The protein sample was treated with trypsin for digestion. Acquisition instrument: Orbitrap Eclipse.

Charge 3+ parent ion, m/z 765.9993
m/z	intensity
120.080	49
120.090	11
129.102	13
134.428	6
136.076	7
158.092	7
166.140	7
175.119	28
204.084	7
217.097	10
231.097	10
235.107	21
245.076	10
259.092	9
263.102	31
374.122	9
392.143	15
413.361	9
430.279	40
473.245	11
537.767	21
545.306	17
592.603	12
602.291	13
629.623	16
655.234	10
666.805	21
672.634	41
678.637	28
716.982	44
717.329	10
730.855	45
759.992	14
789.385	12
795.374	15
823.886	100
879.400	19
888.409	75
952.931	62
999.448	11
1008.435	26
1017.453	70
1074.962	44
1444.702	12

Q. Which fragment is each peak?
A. y1 (175.12); y4 (430.28); y5 (545.31); y7 (789.39); y8^2 (473.25); y9^2 (537.77); y10^2 (602.29); y11^2 (666.81); y12^2 (730.86); y13^2 (795.37); y14^2 (823.89); y15^2 (888.41); y16^2 (952.93); y17^2 (1017.45); y17^3 (678.64); y18^2 (1074.96); y18^3 (716.98); b2 (263.10); b3 (392.14); y1-17 (158.09); y15-18^2 (879.40); y17-18^2 (1008.44); a2 (235.11); p-18^3 (759.99); internal EE-28 (231.10); internal DE (245.08); internal EE (259.09); internal DEE (374.12); immonium F (120.08)

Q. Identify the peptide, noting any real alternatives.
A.
1. FDEEEGEKEEEREDDIAAR (99%)